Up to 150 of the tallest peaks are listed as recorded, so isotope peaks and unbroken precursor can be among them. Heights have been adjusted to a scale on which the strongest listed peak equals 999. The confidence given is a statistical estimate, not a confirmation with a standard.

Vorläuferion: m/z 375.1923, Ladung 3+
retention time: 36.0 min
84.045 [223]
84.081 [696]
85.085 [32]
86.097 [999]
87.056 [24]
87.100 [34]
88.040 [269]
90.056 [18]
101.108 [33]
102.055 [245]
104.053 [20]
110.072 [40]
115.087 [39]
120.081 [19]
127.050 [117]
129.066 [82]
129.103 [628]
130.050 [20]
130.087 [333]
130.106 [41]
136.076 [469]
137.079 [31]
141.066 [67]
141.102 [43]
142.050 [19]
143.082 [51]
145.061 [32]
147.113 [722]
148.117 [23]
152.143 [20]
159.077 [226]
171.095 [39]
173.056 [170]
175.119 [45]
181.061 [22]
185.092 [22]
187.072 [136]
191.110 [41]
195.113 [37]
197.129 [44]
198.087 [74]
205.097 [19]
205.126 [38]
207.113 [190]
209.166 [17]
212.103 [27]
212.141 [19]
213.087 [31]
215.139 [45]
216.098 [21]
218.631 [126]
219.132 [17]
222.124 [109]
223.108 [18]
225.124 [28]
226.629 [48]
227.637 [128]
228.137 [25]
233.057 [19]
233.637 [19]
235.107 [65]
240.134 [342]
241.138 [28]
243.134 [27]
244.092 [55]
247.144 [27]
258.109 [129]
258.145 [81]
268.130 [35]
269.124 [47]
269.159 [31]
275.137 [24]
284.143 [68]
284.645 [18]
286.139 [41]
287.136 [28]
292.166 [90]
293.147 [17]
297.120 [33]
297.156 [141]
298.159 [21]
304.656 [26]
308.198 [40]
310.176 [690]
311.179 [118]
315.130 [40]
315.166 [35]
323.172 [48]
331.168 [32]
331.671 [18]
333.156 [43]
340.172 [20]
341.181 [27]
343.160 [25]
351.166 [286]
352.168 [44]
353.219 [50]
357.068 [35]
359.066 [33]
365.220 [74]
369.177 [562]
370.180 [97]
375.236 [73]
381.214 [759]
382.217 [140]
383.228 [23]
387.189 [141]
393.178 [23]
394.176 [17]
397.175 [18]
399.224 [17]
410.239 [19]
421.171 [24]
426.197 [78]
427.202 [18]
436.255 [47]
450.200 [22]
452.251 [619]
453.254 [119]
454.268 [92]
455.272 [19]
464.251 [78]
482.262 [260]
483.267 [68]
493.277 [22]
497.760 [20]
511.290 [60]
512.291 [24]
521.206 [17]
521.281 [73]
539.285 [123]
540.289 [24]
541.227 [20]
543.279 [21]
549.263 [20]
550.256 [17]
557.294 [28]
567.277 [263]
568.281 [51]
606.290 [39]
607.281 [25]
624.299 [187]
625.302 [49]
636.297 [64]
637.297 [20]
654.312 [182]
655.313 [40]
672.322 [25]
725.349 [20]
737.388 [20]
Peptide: EKELGN(deam)AAYK
Confidence in the match: 99%
PTMs: deamidation on N6
Share of listed intensity explained: 75%
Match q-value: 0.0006
Assignments: 147.113 y1 +K | 310.176 y2 +Y | 381.214 y3 +A | 191.110 y3²⁺ | 452.251 y4 +A | 226.629 y4²⁺ | 567.277 y5 +N(deam) | 284.143 y5²⁺ | 624.299 y6 +G | 737.388 y7 +L | 497.760 y9²⁺ +KE | 258.145 b2 +EK | 387.189 b3 +E | 557.294 b5 +LG | 672.322 b6 +N(deam) | 129.103 y1-H2O | 130.087 y1-NH3 | 292.166 y2-H2O | 293.147 y2-NH3 | 550.256 y5-NH3 | 240.134 b2-H2O | 369.177 b3-H2O | 185.092 b3-H2O²⁺ | 482.262 b4-H2O | 539.285 b5-H2O | 654.312 b6-H2O | 725.349 b7-H2O | 102.055 a1 | 115.087 AA-CO internal | 143.082 AA internal | 145.061 GN(deam)-CO internal | 159.077 N(deam)A-CO internal | 173.056 GN(deam) internal | 187.072 N(deam)A internal | 207.113 AY-CO internal | 215.139 EL-CO internal | 225.124 EL-H2O internal | 235.107 AY internal | 243.134 EL internal | 244.092 GN(deam)A internal | 258.109 N(deam)AA internal | 286.139 LGN(deam) internal | 315.130 GN(deam)AA internal | 421.171 N(deam)AAY internal | 84.045 imm. E-H2O | 84.081 imm. K-NH3 | 86.097 imm. L/I | 101.108 imm. K | 136.076 imm. Y | 85.085 imm. K-NH3 isotope | 87.100 imm. L/I isotope | 130.106 y1-H2O isotope | 137.079 imm. Y isotope | 148.117 y1 isotope | 241.138 b2-H2O isotope | 284.645 y5²⁺ isotope | 311.179 y2 isotope | 370.180 b3-H2O isotope | 382.217 y3 isotope | 453.254 y4 isotope | 483.267 b4-H2O isotope | 540.289 b5-H2O isotope | 568.281 y5 isotope | 625.302 y6 isotope | 655.313 b6-H2O isotope

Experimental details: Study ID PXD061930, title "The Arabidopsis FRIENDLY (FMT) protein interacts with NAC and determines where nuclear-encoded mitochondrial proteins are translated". Species of origin: Arabidopsis thaliana. The study asks which proteins are near the Arabidopsis FRIENDLY (FMT) protein during translation, using TurboID proximity labelling. Seedlings expressing Turbo-FMT or the Turbo-YFP control were labelled with biotin, with or without prior cycloheximide to block translation. Biotinylated proteins were purified and identified by LC-MS/MS. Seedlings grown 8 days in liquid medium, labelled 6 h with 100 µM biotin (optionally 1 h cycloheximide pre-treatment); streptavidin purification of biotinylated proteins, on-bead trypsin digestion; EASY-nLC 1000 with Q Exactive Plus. Recorded for this sample: material: seedlings; time: 8 days growth, 6 h biotin labelling; medium: liquid medium; extract: streptavidin-purified biotinylated proteins, on-bead trypsin digest. The peptides result from digestion with trypsin. These spectra were measured on Q Exactive Plus.